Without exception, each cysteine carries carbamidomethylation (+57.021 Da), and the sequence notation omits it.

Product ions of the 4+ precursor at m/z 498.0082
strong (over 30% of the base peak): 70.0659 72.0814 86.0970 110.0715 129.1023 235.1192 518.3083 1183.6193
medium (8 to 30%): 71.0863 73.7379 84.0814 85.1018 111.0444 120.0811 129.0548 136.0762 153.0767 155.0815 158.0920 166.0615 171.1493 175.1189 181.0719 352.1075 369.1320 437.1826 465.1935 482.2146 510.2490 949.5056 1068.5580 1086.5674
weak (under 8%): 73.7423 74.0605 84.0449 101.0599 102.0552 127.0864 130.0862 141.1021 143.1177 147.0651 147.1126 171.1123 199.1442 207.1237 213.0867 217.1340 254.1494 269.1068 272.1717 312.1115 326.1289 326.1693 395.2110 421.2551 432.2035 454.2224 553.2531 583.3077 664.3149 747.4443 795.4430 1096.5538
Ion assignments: Imm-V at 72.08 | Imm-P at 70.07 | y4 at 518.31 | Imm-H at 110.07 | Imm-L/I at 86.10 | y10 at 1183.62 | int(PH) at 235.12 | y9 at 1086.57 | Imm-K-NH3 at 84.08 | a1 at 153.08 | b1 at 181.07 | int(PG) at 155.08 | y1 at 175.12 | Imm-F at 120.08 | y1-NH3 at 158.09 | b4 at 482.21 | b3 at 369.13 | y8 at 949.51 | y9-H2O at 1068.56 | int(PH-CO) at 207.12 | b5 at 553.25 | y10-H2O++ at 583.31 | int(GL-CO) at 143.12 | int(PG-CO) at 127.09 | y3 at 421.26 | int(PGV) at 254.15 | int(GL) at 171.11 | a4 at 454.22 | b2 at 312.11 | y6 at 747.44 | y10+++ at 395.21 | Imm-T at 74.06
Best candidate: [+43.0058]-HMGLAPGVPHSDTKPFVR (0.90)
PTMs: carbamylation on the N-terminus; Precursor error: -0.7 ppm; Bond coverage: 12 of 17; Source protein: Large ribosomal subunit protein uL15/eL18 domain-containing protein (NEMVEDRAFT_v1g236404, A7RJH9); Location: 151-168; Protein's organism: Nematostella vectensis; Precursor neutral mass: 1988.004 Da; Order taken from the database: P6-V8, S11-D12, T13-K14, F16-V17

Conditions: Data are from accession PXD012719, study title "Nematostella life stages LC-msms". Sample: Nematostella vectensis. The enzyme used for digestion was trypsin. Spectra were acquired on Q Exactive. Peaks come from MaxQuant's processed lists, in which most multiply charged fragments are given as 1+.